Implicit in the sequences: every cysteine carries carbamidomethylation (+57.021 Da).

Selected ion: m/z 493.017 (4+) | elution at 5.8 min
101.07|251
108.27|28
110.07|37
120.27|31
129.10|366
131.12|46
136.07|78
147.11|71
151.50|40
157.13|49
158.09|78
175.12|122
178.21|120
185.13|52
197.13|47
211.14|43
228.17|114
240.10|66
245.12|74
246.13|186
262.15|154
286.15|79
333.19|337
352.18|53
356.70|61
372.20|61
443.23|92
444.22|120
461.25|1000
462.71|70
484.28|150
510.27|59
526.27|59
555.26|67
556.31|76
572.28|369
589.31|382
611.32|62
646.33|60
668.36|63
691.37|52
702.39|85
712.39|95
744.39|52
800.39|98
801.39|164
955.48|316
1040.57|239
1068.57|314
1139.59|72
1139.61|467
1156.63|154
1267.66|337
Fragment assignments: 175.12 y(1) +R, 262.15 y(2) +S, 333.19 y(3) +A, 461.25 y(4) +Q, 589.31 y(5) +Q, 702.39 y(6) +L, 228.17 b(2) +VK, 744.39 b(7), 955.48 b(9) +PN, 1068.57 b(10) +L, 1139.61 b(11) +A, 1267.66 b(12) +Q, 158.09 y(1)-NH3, 245.12 y(2)-NH3, 443.23 y(4)-H2O, 444.22 y(4)-NH3, 572.28 y(5)-NH3, 286.15 y(5)-H2O^2, 211.14 b(2)-NH3, 526.27 b(10)-NH3^2, 1040.57 a(10), 157.13 internal-LA-CO, 185.13 internal-LA, 101.07 Q immonium
Top hit: VKADKDSPNLAQLQQASR, 0.95
Modified residues: none
Formula: C82H141N27O29
Calculated monoisotopic mass: 1968.0389 Da
Bonds covered: 11 of 17
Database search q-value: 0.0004
Stretches of unproven order: V1-K2, A3-S7, P8-N9

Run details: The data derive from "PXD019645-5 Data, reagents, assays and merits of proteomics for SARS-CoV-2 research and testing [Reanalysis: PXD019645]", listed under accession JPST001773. The proteins were cleaved with trypsin. The spectra were recorded on Orbitrap Fusion Lumos.